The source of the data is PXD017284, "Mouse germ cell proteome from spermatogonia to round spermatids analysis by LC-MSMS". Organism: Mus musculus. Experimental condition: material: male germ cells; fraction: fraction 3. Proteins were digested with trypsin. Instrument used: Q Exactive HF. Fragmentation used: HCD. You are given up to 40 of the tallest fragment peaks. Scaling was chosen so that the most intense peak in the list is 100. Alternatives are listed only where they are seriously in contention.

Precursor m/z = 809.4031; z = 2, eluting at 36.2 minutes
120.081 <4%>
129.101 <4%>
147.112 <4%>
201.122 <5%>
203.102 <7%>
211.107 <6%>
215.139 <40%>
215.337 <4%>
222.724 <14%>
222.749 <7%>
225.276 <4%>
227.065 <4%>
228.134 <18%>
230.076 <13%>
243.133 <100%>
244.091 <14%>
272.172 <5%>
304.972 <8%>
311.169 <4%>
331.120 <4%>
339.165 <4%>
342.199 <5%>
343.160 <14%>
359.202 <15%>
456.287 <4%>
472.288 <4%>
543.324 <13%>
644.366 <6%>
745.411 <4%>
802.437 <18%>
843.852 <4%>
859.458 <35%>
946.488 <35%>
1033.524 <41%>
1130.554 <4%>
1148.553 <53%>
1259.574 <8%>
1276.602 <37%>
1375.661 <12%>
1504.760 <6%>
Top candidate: IEVQDSSGGTTALRPS [0.99]
Elemental formula: C66H112N20O27; Theoretical neutral mass: 1616.8006 Da; Error: -5.5 ppm; Bond coverage: 13 of 15; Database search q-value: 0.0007; Protein: DNA damage-binding protein 1 (Ddb1, Q3U1J4); Protein positions: 740-755; Taxon: Mus musculus; Precursor neutral mass: 1616.792 Da; Peptide ends: one end was not made by the enzyme; Order taken from the database: I1-E2, P15-S16
Assigned peaks: y2 +PS = 203.102, y3 +R = 359.202, y4 +L = 472.288, y5 +A = 543.324, y6 +T = 644.366, y7 +T = 745.411, y8 +G = 802.437, y9 +G = 859.458, y10 +S = 946.488, y11 +S = 1033.524, y12 +D = 1148.553, y13 +Q = 1276.602, y14 +V = 1375.661, b2 +IE = 243.133, b3 +V = 342.199, y12-H2O = 1130.554, y13-NH3 = 1259.574, a2 = 215.139, int VQ = 228.134, int QD = 244.091, int QDS = 331.120, int VQD = 343.160